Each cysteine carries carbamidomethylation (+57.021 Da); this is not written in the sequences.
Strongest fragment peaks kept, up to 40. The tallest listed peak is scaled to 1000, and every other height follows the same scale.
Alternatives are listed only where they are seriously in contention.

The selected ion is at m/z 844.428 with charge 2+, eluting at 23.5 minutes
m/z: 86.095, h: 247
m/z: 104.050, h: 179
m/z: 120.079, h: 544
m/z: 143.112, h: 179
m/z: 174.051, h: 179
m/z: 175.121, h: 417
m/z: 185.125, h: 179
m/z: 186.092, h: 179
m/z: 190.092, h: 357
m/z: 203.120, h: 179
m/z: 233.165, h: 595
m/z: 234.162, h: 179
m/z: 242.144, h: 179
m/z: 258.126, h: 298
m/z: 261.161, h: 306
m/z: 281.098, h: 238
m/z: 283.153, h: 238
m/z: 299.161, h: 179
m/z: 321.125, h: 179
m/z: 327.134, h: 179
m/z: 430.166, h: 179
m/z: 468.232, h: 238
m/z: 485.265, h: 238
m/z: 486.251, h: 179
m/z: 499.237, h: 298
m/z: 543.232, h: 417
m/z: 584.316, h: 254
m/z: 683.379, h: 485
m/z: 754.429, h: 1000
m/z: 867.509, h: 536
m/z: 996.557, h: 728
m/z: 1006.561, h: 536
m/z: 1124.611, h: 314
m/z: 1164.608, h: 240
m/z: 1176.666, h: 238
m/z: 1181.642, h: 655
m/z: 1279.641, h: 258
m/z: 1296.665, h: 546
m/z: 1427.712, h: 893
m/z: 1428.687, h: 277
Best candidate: LFMDGQEIAVVYFR - 99%
Modifications: none; Elemental formula: C79H118N18O21S; Explained intensity: 62%; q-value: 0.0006; From protein: Glutathione synthetase (GSS, Q5EAC2); Residues whose order the peaks leave open: L1-F2, V11-F13
Assigned peaks:
86.095 → imm(L/I)
104.050 → imm(M)
120.079 → imm(F)
175.121 → y1
233.165 → a2
261.161 → b2
468.232 → y3-17
584.316 → y4
683.379 → y5
754.429 → y6
867.509 → y7
996.557 → y8
1124.611 → y9
1164.608 → y10-17
1181.642 → y10
1279.641 → y11-17
1296.665 → y11
1427.712 → y12

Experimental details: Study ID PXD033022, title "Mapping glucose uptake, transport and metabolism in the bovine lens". Taxon: Bos taurus. The proteins underwent trypsin digestion. Note that the instrument was TripleTOF 5600.